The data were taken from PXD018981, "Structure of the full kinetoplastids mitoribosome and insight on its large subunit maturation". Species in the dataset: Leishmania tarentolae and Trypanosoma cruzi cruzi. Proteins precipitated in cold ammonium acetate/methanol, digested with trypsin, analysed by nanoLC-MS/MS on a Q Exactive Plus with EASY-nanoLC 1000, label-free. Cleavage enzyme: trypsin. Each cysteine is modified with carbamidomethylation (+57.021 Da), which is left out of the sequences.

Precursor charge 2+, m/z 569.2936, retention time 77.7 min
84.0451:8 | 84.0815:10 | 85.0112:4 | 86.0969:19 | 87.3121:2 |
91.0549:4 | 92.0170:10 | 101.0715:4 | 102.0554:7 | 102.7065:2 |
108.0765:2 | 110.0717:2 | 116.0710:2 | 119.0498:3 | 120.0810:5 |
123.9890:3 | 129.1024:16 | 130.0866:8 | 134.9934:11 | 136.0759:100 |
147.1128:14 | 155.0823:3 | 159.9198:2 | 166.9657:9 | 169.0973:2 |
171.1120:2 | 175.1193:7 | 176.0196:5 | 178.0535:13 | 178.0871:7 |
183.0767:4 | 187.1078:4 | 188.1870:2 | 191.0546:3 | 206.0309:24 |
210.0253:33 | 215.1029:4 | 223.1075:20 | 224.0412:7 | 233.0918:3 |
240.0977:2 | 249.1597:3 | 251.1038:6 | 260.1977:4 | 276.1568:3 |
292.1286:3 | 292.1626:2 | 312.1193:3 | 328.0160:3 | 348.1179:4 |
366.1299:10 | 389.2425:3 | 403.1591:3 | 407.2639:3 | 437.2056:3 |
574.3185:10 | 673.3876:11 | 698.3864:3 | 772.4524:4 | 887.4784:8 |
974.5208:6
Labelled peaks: 147.1128 y1 +K, 276.1568 y2 +E, 389.2425 y3 +L, 574.3185 y5 +AN, 673.3876 y6 +V, 772.4524 y7 +V, 887.4784 y8 +D, 974.5208 y9 +S, 251.1038 b2 +YS, 366.1299 b3 +D, 129.1024 y1-H2O, 130.0866 y1-NH3, 233.0918 b2-H2O, 348.1179 b3-H2O, 223.1075 a2, 171.1120 int(VA), 187.1078 int(DV-CO), 215.1029 int(DV), 84.0451 immonium E-H2O, 84.0815 immonium K-NH3, 86.0969 immonium L/I, 102.0554 immonium E, 136.0759 immonium Y
Best hit: YSDVVANLEK (firm)
Monoisotopic mass: 1136.5714 Da | Precursor mass error: +1.1 ppm | Backbone bonds with an ion: 8 of 9 | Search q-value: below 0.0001 | Observed mass: 1136.573 Da